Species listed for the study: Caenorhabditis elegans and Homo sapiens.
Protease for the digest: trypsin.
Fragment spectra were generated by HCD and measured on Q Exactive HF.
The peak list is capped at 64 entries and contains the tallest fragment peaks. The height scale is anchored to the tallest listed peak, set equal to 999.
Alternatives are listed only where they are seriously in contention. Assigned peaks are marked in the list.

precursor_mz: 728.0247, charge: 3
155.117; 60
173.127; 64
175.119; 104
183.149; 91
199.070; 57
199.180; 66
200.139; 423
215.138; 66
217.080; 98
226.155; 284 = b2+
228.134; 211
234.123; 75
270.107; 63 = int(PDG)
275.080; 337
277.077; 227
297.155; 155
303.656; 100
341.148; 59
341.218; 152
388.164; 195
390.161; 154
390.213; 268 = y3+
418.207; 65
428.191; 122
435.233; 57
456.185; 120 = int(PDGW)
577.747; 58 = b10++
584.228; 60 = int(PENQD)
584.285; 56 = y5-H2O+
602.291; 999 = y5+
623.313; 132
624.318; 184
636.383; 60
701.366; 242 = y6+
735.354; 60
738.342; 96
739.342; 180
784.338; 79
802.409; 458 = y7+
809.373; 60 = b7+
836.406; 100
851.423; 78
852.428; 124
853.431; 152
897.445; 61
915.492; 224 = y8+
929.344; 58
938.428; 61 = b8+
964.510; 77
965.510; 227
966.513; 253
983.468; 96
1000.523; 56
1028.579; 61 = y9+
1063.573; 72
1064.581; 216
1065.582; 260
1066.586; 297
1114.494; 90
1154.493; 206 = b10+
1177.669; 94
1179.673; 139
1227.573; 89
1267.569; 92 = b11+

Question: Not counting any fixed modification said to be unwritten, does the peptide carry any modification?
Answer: None.

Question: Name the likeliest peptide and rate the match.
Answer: PKPENQDESELLTVPDGWK (0.99)

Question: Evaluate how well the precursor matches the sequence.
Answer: Taking 728.0269 as the calculated m/z, the error equals -3.1 ppm.

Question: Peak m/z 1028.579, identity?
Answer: Assignment for m/z 1028.579: y9+, i.e. the last 9 residues (LLTVPDGWK), charge 1+.

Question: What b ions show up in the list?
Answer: b2, b7, b8, b10 and b11.